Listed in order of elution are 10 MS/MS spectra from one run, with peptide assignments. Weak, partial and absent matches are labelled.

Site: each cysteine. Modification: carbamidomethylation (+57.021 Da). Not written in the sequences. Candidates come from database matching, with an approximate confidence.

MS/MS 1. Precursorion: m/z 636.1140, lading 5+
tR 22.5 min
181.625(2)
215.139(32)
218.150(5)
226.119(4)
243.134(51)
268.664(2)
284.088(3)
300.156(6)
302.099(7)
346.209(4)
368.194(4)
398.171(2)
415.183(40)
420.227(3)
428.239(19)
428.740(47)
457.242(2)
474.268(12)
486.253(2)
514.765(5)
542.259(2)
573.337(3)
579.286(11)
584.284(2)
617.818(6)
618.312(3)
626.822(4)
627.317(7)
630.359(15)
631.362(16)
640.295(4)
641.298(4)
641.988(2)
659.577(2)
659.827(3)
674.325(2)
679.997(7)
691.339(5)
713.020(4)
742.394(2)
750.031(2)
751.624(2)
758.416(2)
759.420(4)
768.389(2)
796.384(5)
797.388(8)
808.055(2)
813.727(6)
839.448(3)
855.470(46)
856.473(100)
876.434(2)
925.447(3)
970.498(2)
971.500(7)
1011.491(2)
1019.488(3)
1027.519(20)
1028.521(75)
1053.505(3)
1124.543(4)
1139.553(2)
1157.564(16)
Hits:
1. SSPAAQPVSSQVDTASQGHGVTHQKPASSSSR, about even, 60%
2. other, about even, 40%
Fragment matches:
542.26 b6
680.00 y20³⁺
691.34 y7
713.02 y21³⁺
768.39 y15²⁺
813.73 y24³⁺
1019.49 y20²⁺
1124.54 y22-NH3²⁺

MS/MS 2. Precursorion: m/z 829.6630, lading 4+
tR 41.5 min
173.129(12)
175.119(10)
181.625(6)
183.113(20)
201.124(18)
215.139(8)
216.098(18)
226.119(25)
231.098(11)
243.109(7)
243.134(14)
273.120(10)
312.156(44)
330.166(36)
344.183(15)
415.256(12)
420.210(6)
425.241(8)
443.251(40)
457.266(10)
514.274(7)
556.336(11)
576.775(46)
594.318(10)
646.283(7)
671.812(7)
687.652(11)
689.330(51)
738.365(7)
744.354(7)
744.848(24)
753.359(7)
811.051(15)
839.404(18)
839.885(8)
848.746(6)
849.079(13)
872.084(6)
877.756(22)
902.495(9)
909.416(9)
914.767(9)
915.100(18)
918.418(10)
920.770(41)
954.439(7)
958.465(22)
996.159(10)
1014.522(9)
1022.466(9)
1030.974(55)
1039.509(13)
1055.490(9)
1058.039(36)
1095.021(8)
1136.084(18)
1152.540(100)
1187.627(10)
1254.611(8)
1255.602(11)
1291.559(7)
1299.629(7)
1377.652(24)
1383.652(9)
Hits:
1. VTELIESLNQKPQSAGDQPQPTDTSHTTHR, almost certain, 99%
Modified residues: none; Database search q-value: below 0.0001; Protein's organism: Cricetulus griseus
Fragment matches:
173.13 a2
175.12 y1
183.11 b2-H2O
201.12 b2
215.14 int(EL-CO)
216.10 int(QS)
226.12 int(PQ)
231.10 int(TE)
243.11 int(NQ)
243.13 int(EL)
312.16 b3-H2O
330.17 b3
344.18 int(TEL)
415.26 a4
420.21 y7²⁺
425.24 b4-H2O
443.25 b4
457.27 int(TELI)
514.27 y4
556.34 b5
576.78 y10²⁺
687.65 y19³⁺
689.33 y12²⁺
738.37 y6
744.35 y13-H2O²⁺
744.85 y13-NH3²⁺
753.36 y13²⁺
811.05 y22³⁺
848.75 y23³⁺
849.08 y23³⁺+i
877.76 y24³⁺
909.42 y17-H2O²⁺
918.42 y17²⁺
920.77 y25³⁺
954.44 y8
958.47 y26³⁺
996.16 y27³⁺
1022.47 y19-NH3²⁺
1030.97 y19²⁺
1055.49 y9
1095.02 y20²⁺
1152.54 y10
1377.65 y12

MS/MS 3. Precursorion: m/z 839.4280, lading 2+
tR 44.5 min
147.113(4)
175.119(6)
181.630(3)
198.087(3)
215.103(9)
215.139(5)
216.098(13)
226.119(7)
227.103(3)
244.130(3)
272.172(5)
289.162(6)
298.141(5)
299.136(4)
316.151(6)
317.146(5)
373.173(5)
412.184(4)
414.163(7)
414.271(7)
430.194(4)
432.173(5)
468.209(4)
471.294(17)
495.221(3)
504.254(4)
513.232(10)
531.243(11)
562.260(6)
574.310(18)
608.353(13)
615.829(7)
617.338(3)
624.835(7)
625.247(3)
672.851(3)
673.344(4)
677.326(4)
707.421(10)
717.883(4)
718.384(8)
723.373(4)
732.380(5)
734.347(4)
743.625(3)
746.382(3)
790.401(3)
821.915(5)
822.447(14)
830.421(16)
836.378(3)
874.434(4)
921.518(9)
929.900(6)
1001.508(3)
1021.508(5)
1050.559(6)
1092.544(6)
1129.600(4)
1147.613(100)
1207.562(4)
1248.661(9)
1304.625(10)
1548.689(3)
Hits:
1. VDTNTPEVDVHGPGLK, almost certain, 99%
Modified residues: none; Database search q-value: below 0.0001
Fragment matches:
147.11 y1
198.09 int(TN-H2O)
215.10 b2
216.10 int(TN)
227.10 int(PE)
298.14 b3-H2O
299.14 int(TNT-H2O)
316.15 b3
317.15 int(TNT)
412.18 b4-H2O
414.27 y4
430.19 b4
432.17 int(DTNT)
471.29 y5
513.23 b5-H2O
531.24 b5
574.31 y11²⁺
608.35 y6
615.83 y12-H2O²⁺
624.84 y12²⁺
672.85 y13-H2O²⁺
673.34 y13-NH3²⁺
677.33 int(PEVDVH)
707.42 y7
723.37 y14-H2O²⁺
732.38 y14²⁺
822.45 y8
830.42 precursor-H2O²⁺
921.52 y9
1050.56 y10
1129.60 y11-H2O
1147.61 y11
1207.56 b11
1248.66 y12
Probably co-isolated: KDEPDAFQELGTGNR (2+, m/z 838.90): y1 175.12, b2 244.13, y2 289.16, b3 373.17, y5 504.25, y6 617.34, y7 746.38, y8 874.43, y9 1021.51, y10 1092.54, y12 1304.63, y14 1548.69

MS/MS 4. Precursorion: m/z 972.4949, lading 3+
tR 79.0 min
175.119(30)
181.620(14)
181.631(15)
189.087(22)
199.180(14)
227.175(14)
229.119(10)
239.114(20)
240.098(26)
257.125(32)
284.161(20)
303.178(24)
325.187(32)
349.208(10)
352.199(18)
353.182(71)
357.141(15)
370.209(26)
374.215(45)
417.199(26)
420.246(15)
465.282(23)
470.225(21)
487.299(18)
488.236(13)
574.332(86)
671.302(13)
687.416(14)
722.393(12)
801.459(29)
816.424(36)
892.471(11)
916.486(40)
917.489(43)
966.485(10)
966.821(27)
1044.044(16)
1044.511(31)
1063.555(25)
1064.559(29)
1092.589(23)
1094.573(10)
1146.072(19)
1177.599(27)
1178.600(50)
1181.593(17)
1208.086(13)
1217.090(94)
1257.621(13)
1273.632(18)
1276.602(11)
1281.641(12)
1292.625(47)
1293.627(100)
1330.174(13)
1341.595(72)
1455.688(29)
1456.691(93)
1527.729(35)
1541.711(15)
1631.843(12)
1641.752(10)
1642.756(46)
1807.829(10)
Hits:
1. QQILPTFPALHQSLPQNQCYMATTK, highly likely, 90%
Modified residues: only the fixed ones; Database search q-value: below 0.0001
Fragment matches:
239.11 b2-H2O
240.10 b2-NH3
257.13 b2
349.21 y3
352.20 b3-H2O
353.18 b3-NH3
370.21 b3
420.25 y4
465.28 b4-H2O
671.30 y11²⁺
722.39 b13-H2O²⁺
966.49 precursor-H2O³⁺
966.82 precursor-NH3³⁺
1044.51 y18²⁺
1208.09 y21-H2O²⁺
1217.09 y21²⁺
1273.63 y22²⁺
1330.17 y23²⁺
1341.60 y11
1541.71 y13
Probably co-isolated: TSIDAYDNFDNISLAQR (2+, m/z 971.97): y1 175.12, b2 189.09, y2 303.18, y3 374.22, b4 417.20, y4 487.30, b5 488.24, y5 574.33, y6 687.42, y7 801.46, y8 916.49, y9 1063.56, y10 1177.60, y11 1292.63, y12 1455.69, y14 1641.75

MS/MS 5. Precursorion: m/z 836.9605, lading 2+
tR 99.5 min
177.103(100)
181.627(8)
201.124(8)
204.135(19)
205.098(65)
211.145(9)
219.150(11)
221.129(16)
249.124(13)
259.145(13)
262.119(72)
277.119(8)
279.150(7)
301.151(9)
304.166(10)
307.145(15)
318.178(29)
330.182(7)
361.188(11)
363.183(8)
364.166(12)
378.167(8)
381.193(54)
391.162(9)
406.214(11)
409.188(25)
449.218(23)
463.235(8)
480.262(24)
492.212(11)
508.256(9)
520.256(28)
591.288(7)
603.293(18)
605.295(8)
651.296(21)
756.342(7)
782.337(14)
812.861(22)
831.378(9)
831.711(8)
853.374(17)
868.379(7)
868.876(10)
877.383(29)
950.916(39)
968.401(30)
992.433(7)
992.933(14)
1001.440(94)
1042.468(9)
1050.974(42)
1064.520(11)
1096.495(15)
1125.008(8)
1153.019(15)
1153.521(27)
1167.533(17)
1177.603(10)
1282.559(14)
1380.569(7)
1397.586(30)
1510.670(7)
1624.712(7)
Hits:
1. VSPLVLFSNLPMNNK, about even, 60%
2. other, about even, 40%
Fragment matches:
603.29 y5
1064.52 y9
1177.60 y10

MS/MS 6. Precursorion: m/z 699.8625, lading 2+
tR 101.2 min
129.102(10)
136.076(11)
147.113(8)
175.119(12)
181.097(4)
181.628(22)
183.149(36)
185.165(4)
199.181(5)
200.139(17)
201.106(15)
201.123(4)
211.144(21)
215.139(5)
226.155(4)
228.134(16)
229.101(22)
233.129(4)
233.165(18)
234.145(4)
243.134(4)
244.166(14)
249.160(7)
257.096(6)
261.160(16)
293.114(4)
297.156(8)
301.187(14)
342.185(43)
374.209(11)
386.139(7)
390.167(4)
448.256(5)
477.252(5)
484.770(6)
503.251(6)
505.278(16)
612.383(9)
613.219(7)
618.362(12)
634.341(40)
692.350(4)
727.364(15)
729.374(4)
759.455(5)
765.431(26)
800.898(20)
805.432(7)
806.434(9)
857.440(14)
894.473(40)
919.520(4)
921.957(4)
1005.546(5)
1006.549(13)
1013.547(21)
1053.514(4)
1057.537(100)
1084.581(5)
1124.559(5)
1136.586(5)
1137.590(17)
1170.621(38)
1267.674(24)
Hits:
1. MPIYEFLGFGPK, almost certain, 99%
Modified residues: none; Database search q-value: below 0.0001
Fragment matches:
129.10 y1-H2O
136.08 Y immonium
147.11 y1
183.15 int(PI-CO)
201.11 a2
211.14 int(PI)
226.16 y2-H2O
229.10 b2
244.17 y2
293.11 int(YE)
301.19 y3
342.19 b3
374.21 int(PIY)
448.26 y4
503.25 int(PIYE)
505.28 y5
618.36 y6
634.34 y11²⁺
765.43 y7
894.47 y8
1057.54 y9
1170.62 y10
1267.67 y11
Probably co-isolated: LFMSLLEDTLSK (2+, m/z 698.88): y2 234.15, b2 261.16, y6 692.35, y7 805.43, y9 1005.55, y10 1136.59

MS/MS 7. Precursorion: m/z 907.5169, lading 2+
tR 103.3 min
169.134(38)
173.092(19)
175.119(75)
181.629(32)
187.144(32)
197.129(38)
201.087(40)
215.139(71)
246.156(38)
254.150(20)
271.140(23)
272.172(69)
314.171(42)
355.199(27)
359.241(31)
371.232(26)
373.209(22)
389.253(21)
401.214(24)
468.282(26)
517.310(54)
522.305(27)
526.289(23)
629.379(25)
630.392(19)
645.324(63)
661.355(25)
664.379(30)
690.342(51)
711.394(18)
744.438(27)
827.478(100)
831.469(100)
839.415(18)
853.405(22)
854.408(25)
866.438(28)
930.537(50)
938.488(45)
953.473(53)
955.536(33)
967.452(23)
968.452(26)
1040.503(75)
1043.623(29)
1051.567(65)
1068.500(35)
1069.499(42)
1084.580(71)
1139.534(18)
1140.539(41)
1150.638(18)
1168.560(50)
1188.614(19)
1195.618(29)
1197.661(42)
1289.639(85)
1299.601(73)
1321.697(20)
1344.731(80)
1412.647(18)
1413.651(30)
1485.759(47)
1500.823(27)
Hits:
1. VTIGVFIEQPTPFLPR, almost certain, 99%
Modified residues: none; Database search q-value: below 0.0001
Fragment matches:
175.12 y1
272.17 y2
371.23 b4
629.38 y5
827.48 y7
955.54 y8
1084.58 y9
1197.66 y10
1344.73 y11
1500.82 y13
Probably co-isolated: GTITIQDTGIGMTQEELVSNLGTIAR (3+, m/z 906.81): y2 246.16, y3 359.24, b4 373.21, y5 517.31, y6 630.39, y7 744.44, y8 831.47, y9 930.54, y10 1043.62, b13 1289.64

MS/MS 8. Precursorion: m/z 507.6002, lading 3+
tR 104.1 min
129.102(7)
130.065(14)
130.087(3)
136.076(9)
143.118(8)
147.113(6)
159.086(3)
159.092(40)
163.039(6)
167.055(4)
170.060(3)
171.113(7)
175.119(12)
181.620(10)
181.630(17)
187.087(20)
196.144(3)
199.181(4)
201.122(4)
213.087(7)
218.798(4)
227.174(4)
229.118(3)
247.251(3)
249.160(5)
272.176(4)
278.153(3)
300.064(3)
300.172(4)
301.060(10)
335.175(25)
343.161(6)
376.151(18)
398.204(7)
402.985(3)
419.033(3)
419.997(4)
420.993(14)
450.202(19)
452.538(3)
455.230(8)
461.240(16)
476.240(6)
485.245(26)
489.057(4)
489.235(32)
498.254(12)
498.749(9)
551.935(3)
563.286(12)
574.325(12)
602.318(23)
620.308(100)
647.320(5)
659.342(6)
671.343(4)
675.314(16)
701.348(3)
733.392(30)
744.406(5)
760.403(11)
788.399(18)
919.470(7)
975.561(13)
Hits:
1. IPDYIWLGLDGMK, almost certain, 99%
Modified residues: none; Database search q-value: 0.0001; Protein's organism: Cricetulus griseus
Fragment matches:
129.10 y1-H2O
130.09 y1-NH3
136.08 Y immonium
143.12 int(LG-CO)
147.11 y1
159.09 W immonium
171.11 int(LG)
201.12 int(LD-CO)
213.09 int(PD)
229.12 int(LD)
272.18 int(IW-CO)
278.15 y2
300.17 int(IW)
335.18 y3
343.16 int(GLDG)
376.15 int(PDY)
450.20 y4
461.24 a4
489.24 b4
563.29 y5
574.33 a5
602.32 b5
620.31 y6
675.31 int(PDYIW)
733.39 y7
760.40 a6
788.40 b6
919.47 y8

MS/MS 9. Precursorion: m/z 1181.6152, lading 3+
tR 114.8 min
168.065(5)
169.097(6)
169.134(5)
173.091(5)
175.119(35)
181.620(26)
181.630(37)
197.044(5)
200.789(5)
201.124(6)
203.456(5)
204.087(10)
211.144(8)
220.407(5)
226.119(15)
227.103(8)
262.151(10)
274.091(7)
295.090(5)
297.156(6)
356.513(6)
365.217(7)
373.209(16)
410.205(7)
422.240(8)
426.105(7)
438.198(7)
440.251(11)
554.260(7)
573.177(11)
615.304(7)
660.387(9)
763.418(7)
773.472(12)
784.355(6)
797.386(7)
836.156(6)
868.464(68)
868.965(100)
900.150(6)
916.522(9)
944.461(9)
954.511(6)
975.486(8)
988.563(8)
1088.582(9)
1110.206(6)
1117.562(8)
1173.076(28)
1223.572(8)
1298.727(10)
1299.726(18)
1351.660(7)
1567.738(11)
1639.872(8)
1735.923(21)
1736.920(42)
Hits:
1. EVSLADSIEPAQGAPGALTPPENPTAQQIMQLLR, about even, 60%
2. other, about even, 40%
Fragment matches:
175.12 y1
201.12 a2
226.12 int(GAP)
297.16 int(PAQ)
438.20 int(PPEN)
440.25 int(PGALT)
615.30 b6
660.39 y5
773.47 y6
868.46 y15²⁺
868.97 y15²⁺+i
944.46 b9
1223.57 b12-NH3
1298.73 y11
1735.92 y15
1736.92 y15+i

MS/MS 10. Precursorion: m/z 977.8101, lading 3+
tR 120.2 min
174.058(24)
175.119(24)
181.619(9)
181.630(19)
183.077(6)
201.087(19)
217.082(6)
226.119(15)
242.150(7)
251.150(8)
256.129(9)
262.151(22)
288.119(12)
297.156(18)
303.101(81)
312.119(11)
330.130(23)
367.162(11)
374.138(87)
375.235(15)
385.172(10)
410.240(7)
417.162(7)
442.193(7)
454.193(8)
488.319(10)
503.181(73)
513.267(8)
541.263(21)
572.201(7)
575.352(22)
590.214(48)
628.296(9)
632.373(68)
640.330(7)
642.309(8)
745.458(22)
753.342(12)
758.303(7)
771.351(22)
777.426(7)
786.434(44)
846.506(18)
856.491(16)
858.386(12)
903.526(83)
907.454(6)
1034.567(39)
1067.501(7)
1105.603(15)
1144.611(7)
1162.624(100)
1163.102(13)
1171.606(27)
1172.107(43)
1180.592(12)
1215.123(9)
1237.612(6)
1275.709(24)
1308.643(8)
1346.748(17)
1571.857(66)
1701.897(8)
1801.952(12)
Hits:
1. (+42.01)-MEAESPASEGVTEPQALGAMGTIGSLLSR, almost certain, 99%
Modified residues: acetylation on the N-terminus; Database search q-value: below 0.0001; Protein's organism: Cricetulus griseus
Fragment matches:
174.06 b1
175.12 y1
183.08 int(EA-H2O)
201.09 int(EA)
217.08 int(ES)
226.12 int(PQ)
242.15 int(ALG)
256.13 int(SPA)
262.15 y2
288.12 int(AES)
297.16 int(PQA)
303.10 b2
312.12 int(EAE-H2O)
330.13 int(EAE)
374.14 b3
375.24 y3
385.17 int(AESP)
410.24 int(PQAL)
417.16 int(EAES)
442.19 int(PASEG)
488.32 y4
503.18 b4
541.26 int(PASEGV)
572.20 b5-H2O
575.35 y5
590.21 b5
632.37 y6
745.46 y7
758.30 b7
777.43 y16-H2O²⁺
786.43 y16²⁺
846.51 y8
903.53 y9
1034.57 y10
1105.60 y11
1144.61 y12-H2O
1162.62 y12
1163.10 y24-NH3²⁺
1171.61 y24²⁺
1172.11 y24²⁺+i
1215.12 y25²⁺
1275.71 y13
1346.75 y14
1571.86 y16
1801.95 y18

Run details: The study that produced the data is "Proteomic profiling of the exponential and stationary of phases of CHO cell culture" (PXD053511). Biological source: Cricetulus griseus. Digestion: trypsin. Spectra were recorded on Orbitrap Eclipse using HCD fragmentation.